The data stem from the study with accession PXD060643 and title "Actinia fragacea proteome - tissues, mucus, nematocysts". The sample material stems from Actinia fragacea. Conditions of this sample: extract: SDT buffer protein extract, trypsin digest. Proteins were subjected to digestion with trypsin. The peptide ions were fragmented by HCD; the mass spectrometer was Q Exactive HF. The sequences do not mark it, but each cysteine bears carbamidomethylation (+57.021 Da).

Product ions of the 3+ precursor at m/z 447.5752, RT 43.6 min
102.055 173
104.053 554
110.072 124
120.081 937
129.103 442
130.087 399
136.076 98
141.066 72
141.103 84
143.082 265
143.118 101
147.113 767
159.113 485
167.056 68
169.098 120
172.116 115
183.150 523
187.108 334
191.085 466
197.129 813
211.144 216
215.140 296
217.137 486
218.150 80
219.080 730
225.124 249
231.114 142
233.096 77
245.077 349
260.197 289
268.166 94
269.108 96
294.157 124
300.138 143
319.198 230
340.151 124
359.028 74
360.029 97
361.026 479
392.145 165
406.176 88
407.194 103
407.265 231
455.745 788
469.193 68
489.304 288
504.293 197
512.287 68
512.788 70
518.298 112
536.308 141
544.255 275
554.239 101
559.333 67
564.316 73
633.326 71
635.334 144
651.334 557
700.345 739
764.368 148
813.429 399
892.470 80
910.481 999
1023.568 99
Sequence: VSMLPLGVHMEK - 99%
Modified residues: none; Molecular formula: C59H101N15O16S2; Precursor mass error: +3.4 ppm; Cleavage: one end was not made by the enzyme; Order not shown by the fragments: V1-S2, G7-V8, M10-E11
Annotated peaks: y8 910.481; y8^2+ 455.745; y1 147.113; y6 700.345; imm. M 104.053; a2 159.113; y1-H2O 129.103; y1-NH3 130.087; y7 813.429; b2 187.108; y4 544.255; int(PLGVH) 504.293; imm. E 102.055; int(PLGVHM) 635.334; b3-H2O 300.138; int(GVH) 294.157; imm. H 110.072; b2-H2O 169.098; y3 407.194; y9 1023.568; int(PLG) 268.166; y8-H2O 892.470; y9^2+ isotope 512.788; y9^2+ 512.287